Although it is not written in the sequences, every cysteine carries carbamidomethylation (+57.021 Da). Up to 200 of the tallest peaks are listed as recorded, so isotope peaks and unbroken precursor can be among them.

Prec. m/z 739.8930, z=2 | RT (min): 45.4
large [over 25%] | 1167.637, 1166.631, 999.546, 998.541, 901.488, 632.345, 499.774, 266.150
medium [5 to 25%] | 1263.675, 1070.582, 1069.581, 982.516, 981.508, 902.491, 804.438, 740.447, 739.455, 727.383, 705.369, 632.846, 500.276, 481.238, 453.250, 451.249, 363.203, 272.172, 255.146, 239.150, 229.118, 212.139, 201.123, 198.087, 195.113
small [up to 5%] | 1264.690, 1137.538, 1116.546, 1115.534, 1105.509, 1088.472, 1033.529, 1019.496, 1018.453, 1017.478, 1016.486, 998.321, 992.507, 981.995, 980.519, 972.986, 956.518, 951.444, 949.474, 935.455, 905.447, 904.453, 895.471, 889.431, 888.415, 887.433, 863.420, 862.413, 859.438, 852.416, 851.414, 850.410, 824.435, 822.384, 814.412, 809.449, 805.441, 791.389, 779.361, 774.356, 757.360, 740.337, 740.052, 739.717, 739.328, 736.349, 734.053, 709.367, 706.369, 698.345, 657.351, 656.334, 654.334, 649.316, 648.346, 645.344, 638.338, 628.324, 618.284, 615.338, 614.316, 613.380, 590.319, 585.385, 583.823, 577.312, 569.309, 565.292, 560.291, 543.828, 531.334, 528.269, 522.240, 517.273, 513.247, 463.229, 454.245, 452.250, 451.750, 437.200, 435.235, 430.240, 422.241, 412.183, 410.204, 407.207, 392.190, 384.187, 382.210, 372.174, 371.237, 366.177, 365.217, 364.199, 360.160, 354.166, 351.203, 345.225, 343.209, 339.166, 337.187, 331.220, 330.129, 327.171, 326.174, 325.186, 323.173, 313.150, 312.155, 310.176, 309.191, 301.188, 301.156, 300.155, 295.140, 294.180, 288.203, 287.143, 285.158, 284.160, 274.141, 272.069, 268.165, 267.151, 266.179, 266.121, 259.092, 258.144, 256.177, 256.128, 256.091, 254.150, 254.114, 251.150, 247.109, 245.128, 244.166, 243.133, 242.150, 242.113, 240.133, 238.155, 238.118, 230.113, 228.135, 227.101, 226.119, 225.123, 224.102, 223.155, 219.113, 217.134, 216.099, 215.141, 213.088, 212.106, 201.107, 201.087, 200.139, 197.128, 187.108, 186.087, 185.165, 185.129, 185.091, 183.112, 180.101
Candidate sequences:
1. GSAPPAPPVGAFSAPR [very strong, 99%]
Modifications: none | Monoisotopic mass: 1477.7678 Da | Precursor error: +2.5 ppm | Backbone bonds with an ion: 12 of 15 | Species: Leishmania mexicana | Order taken from the database: G1-A3, P15-R16
Identified fragments: 272.172 y2, 343.209 y3, 430.240 y4, 577.312 y5, 648.346 y6, 705.369 y7, 804.438 y8, 901.488 y9, 451.249 y9^2, 998.541 y10, 499.774 y10^2, 1069.581 y11, 1166.631 y12, 583.823 y12^2, 1263.675 y13, 632.345 y13^2, 216.099 b3, 313.150 b4, 410.204 b5, 481.238 b6, 255.146 y2-17, 981.508 y10-17, 198.087 b3-18, 295.140 b4-18, 392.190 b5-18, 463.229 b6-18, 285.158 a4, 382.210 a5, 195.113 internal-PP, 197.128 internal-PV, 219.113 internal-AF, 228.135 internal-VGA, 238.118 internal-SAP-18, 254.150 internal-PVG, 256.128 internal-SAP, 266.150 internal-APP, 294.180 internal-PPV, 325.186 internal-PVGA, 337.187 internal-APPA, 351.203 internal-PPVG, 363.203 internal-PPAP, 365.217 internal-APPV, 422.241 internal-PPVGA, 569.309 internal-PPVGAF, 267.151 internal-APP iso1, 451.750 y9^2 iso1, 452.250 y9^2 iso2, 500.276 y10^2 iso1, 632.846 y13^2 iso1, 706.369 y7 iso1, 805.441 y8 iso1, 902.491 y9 iso1, 982.516 y10-17 iso1, 999.546 y10 iso1, 1070.582 y11 iso1, 1167.637 y12 iso1, 1264.690 y13 iso1

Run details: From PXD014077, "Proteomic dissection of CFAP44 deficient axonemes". Organism(s): Leishmania mexicana MHOM/GT/2001/U1103. Promastigotes extracted with 1% octylglucoside, then 1M NaCl; flagellar skeletons purified by sucrose gradient centrifugation; FASP tryptic digestion; LC-MS/MS on Q Exactive; label-free quantitation (SINQ). Conditions of this sample: strain: MHOM/GT/2001/U1103 Cas9 T7; material: flagellar skeletons (axonemes) of promastigotes; genotype: parental (Cas9 T7); extract: detergent- and salt-insoluble flagellar skeleton fraction. Protein digestion was performed with trypsin. Instrument used: Q Exactive. Fragmentation used: HCD.